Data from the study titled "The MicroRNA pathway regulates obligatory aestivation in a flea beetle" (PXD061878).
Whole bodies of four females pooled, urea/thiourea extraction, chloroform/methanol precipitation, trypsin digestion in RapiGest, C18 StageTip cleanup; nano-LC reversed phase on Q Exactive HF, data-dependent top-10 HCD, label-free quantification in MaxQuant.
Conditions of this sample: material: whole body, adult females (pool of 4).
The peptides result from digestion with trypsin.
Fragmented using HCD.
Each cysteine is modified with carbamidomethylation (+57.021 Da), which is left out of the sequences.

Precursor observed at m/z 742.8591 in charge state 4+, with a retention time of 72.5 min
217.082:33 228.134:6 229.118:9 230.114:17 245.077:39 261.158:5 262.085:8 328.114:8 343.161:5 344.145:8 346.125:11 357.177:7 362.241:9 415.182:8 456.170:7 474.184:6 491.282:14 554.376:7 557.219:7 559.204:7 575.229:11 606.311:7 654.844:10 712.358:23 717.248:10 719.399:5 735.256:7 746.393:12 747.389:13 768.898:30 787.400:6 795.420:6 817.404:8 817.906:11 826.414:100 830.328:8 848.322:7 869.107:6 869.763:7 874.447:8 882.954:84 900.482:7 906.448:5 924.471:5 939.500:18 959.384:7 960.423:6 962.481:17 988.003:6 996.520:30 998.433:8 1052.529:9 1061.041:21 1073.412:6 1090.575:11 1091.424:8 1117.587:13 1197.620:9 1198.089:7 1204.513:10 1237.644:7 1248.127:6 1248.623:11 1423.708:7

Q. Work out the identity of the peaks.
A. y3+ +SKK (362.241), y4+ +E (491.282), y5+ +D (606.311), y6+ +L (719.399), y8+ +NE (962.481), y9+ +K (1090.575), y10+ +F (1237.644), y11++ +A (654.844), y12+ +D (1423.708), y12++ (712.358), y13++ +I (768.898), y14++ +D (826.414), y15++ +I (882.954), y16++ +L (939.500), y17++ +N (996.520), y18++ +E (1061.041), y19++ +L (1117.587), y21++ +TC (1248.127), b2+ +DE (245.077), b3+ +T (346.125), b4+ +Q (474.184), b5+ +T (575.229), b6+ +C (735.256), b9+ +LEN (1091.424), b10+ +L (1204.513), y14-H2O++ (817.404), y14-NH3++ (817.906), y15-NH3++ (874.447), y17-NH3++ (988.003), y18-NH3++ (1052.529), b3-H2O+ (328.114), b4-H2O+ (456.170), b5-H2O+ (557.219), b6-H2O+ (717.248), b8-H2O+ (959.384), b9-H2O+ (1073.412), a2+ (217.082), int. NL (228.134), int. ID (229.118), int. TQ (230.114), int. TC (262.085), int. DID (344.145), int. LEN (357.177), int. DIDA (415.182), y21++ 13C (1248.623)

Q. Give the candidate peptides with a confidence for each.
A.
#1 DETQTCLENLIDIDAFKNELDESKK | confident, 99%

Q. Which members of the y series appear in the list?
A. y3, y4, y5, y6, y8, y9, y10, y11, y12, y13, y14, y15, y16, y17, y18, y19 and y21.

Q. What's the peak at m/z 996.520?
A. The ion y17++ accounts for m/z 996.520: the last 17 residues (NLIDIDAFKNELDESKK), charge 2+.